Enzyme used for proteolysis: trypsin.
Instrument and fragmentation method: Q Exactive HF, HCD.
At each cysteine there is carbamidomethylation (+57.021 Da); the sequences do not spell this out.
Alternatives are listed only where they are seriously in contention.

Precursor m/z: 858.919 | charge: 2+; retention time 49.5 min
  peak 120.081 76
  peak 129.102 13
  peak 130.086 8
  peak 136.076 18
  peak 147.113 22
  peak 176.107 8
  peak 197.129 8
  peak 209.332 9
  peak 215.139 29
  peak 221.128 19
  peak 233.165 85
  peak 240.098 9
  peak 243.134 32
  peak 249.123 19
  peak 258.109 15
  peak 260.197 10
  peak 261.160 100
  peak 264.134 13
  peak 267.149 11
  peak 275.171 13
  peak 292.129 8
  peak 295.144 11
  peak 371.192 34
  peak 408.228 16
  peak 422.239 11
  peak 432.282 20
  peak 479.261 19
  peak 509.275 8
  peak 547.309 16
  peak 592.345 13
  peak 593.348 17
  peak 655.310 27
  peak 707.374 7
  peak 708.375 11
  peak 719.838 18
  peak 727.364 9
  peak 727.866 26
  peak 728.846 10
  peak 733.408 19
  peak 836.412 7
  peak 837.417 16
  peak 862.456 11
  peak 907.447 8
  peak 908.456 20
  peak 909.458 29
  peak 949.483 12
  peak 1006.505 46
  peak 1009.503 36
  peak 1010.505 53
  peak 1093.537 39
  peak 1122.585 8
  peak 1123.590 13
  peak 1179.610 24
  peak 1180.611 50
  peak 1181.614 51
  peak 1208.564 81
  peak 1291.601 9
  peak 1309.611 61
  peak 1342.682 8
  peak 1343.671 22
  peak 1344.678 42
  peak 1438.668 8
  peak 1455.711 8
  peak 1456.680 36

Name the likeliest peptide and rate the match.
IFFTN(deam)SGSESVDTALK
Estimated confidence: 0.99
Alternative assignments: n/a

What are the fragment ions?
261.160 b2
233.165 a2
1208.564 y12
120.081 Imm-F
1309.611 y13
1006.505 y10
1093.537 y11
1456.680 y14
655.310 y13^2
147.113 y1
432.282 y4
221.128 internal FT-28
733.408 y7
249.123 internal FT
719.838 y14-18^2
547.309 y5
408.228 b3
129.102 y1-18
949.483 y9
862.456 y8
267.149 internal FF-28
295.144 internal FF
728.846 y14^2
260.197 y2
1291.601 y13-18
130.086 y1-17
509.275 b4
1438.668 y14-18

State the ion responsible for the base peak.
m/z 261.160 is assigned as b2, that is, the first 2 residues (IF), charge 1+.

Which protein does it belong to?
Aspartate aminotransferase family protein (aptA, Q0KEZ8), residues 108 to 123.

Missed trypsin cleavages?
There are none.

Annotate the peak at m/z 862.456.
The ion at m/z 862.456 is y8, corresponding to the last 8 residues (ESVDTALK), charge 1+.